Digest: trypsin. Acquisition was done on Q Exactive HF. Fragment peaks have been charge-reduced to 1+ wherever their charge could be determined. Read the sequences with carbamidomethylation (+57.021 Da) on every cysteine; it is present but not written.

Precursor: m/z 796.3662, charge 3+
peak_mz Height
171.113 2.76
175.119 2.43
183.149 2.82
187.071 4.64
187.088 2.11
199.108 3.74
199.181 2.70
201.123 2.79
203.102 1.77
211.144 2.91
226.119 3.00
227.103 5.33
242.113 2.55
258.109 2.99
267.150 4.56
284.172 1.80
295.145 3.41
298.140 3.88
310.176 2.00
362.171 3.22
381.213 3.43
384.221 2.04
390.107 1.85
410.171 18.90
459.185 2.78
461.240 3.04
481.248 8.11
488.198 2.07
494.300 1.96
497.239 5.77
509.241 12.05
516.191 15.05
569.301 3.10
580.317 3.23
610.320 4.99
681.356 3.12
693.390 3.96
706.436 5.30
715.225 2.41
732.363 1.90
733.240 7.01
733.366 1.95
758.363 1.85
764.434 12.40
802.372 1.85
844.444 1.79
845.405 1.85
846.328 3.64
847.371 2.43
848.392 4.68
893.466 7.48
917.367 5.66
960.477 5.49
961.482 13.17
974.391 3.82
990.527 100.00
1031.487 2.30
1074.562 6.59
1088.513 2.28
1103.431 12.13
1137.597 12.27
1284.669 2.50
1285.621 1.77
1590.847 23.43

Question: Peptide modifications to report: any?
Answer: None.

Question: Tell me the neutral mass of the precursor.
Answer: 2386.077 Da, found by subtracting 1.00728 from the m/z and multiplying the difference by 3.

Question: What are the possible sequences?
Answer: LCGGDDDIAGEFFPEAAQIAYK [99%]

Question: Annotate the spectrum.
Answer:
int GE 187.071
int PE-CO 199.108
int PE 227.103
int AGE 258.109
int FF-CO 267.150
int FF 295.145
int PEA 298.140
y2 310.176
y3 381.213
int CGGD 390.107
y4 494.300
int PEAAQ 497.239
y10^2 569.301
int PEAAQI 610.320
y6 693.390
b7-H2O 715.225
b7 733.240
y7 764.434
b8 846.328
y8 893.466
b9 917.367
b10 974.391
y9 990.527
b11 1103.431
y10 1137.597
y11 1284.669

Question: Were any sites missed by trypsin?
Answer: No, none.